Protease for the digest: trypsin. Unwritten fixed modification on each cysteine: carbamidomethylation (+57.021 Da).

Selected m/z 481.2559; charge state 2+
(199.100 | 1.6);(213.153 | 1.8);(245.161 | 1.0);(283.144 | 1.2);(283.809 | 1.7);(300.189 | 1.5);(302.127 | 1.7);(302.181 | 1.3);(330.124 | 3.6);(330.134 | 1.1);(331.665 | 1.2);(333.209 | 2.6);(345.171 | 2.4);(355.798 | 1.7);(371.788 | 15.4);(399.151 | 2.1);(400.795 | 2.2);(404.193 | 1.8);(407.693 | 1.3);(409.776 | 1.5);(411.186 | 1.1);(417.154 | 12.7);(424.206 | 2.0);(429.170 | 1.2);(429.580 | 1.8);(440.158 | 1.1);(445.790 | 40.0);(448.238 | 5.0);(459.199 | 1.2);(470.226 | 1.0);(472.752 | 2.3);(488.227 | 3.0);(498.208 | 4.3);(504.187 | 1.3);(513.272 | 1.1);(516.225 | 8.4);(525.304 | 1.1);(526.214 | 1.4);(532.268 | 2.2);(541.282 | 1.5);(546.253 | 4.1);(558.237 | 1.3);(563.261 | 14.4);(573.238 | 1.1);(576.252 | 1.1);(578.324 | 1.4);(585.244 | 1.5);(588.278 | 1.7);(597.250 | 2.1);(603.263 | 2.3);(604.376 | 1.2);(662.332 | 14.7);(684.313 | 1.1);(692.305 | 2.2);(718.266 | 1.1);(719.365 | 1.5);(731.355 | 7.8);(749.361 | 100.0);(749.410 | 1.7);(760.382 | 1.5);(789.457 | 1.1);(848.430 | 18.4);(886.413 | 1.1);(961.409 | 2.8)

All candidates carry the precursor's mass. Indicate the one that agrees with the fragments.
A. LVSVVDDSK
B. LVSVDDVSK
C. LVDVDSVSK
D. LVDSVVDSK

B (LVSVDDVSK). Matched b and y ion counts: 5 for A, 7 for B, 3 for C and 3 for D.

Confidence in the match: 0.99
Interpreted peaks:
m/z 300.189: b3+
m/z 330.124: int. VDD
m/z 331.665: y6++
m/z 333.209: y3+
m/z 448.238: y4+
m/z 472.752: parent-NH3++
m/z 563.261: y5+
m/z 662.332: y6+
m/z 731.355: y7-H2O+
m/z 749.361: y7+
m/z 848.430: y8+